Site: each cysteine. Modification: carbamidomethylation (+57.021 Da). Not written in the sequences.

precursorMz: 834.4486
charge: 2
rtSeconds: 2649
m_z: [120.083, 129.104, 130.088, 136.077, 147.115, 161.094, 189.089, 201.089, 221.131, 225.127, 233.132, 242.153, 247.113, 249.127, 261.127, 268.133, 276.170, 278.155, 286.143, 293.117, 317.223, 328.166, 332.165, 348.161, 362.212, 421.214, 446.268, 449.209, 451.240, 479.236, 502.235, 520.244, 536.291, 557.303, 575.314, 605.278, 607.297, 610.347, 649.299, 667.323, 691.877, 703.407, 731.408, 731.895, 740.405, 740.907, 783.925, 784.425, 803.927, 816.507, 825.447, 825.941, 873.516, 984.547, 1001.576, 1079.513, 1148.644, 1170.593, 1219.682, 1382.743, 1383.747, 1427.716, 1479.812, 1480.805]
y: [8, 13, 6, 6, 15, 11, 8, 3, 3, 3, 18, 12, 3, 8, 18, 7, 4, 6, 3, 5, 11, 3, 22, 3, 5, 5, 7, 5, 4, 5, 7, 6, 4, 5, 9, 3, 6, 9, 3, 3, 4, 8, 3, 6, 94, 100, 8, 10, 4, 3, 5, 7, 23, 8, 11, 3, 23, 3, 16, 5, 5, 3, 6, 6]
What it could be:
  TSPYAFQGLKEEGLK - secure
Modified residues: none | Chemical formula: C76H118N18O24 | Precursor mass error: +15.6 ppm | Share of listed intensity explained: 87% | Bonds covered: 12 of 14 | From protein: 3-deoxy-7-phosphoheptulonate synthase (aroF, A0AAW9JVY2) | Observed mass: 1666.883 Da
Explained peaks: y(1) +K at 147.115, y(3) +GL at 317.223, y(4) +E at 446.268, y(5) +E at 575.314, y(6) +K at 703.407, y(8) +GL at 873.516, y(9) +Q at 1001.576, y(10) +F at 1148.644, y(11) +A at 1219.682, y(11)++ at 610.347, y(12) +Y at 1382.743, y(12)++ at 691.877, y(13) +P at 1479.812, y(13)++ at 740.405, y(14)++ +S at 783.925, b(2) +TS at 189.089, b(3) +P at 286.143, b(4) +Y at 449.209, b(5) +A at 520.244, b(6) +F at 667.323, y(1)-H2O at 129.104, y(1)-NH3 at 130.088, y(5)-H2O at 557.303, y(9)-NH3 at 984.547, y(13)-H2O++ at 731.408, y(13)-NH3++ at 731.895, b(3)-H2O at 268.133, b(5)-H2O at 502.235, b(6)-H2O at 649.299, a(2) at 161.094, a(4) at 421.214, parent-H2O++ at 825.447, parent-NH3++ at 825.941, PY-CO internal at 233.132, PY internal at 261.127, PYA internal at 332.165, SPY internal at 348.161, PYAF internal at 479.236, PYAFQ internal at 607.297, imm F at 120.083, imm Y at 136.077, y(13)++ isotope at 740.907, y(14)++ isotope at 784.425, y(12) isotope at 1383.747, y(13) isotope at 1480.805

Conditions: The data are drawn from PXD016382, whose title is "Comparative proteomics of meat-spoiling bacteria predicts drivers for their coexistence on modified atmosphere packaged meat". Sample details: material: bacterial cells; medium: meat simulation medium; time: exponential growth phase. Digestion: trypsin. Instrument: Q Exactive HF-X (fragmentation by HCD).